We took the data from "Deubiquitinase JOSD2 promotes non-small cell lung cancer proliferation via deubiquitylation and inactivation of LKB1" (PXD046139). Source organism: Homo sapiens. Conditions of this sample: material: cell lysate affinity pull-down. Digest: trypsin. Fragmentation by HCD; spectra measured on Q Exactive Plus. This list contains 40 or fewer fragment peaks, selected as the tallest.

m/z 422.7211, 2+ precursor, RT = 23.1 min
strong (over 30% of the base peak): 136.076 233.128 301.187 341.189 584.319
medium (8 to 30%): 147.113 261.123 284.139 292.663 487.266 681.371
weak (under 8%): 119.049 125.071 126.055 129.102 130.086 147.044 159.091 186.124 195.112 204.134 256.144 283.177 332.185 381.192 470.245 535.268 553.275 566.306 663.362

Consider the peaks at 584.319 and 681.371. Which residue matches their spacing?
The two peaks differ by 97.052; this matches proline (P), residue mass 97.053.

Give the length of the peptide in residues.
Its length is 7 residues.

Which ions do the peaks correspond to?
y1 (147.113), y2 (204.134), y3 (301.187), y4 (487.266), y5 (584.319), y5(2+) (292.663), y6 (681.371), y6(2+) (341.189), b2 (261.123), y1-18 (129.102), y1-17 (130.086), y2-18 (186.124), y3-18 (283.177), a2 (233.128), int(PP) (195.112), int(PW-28) (256.144), int(PW) (284.139), int(PPW) (381.192), int(PPWPG) (535.268), immonium Y (136.076), immonium W (159.091)

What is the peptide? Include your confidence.
YPPWPGK
Estimated probability: 99%
Alternatives: n/a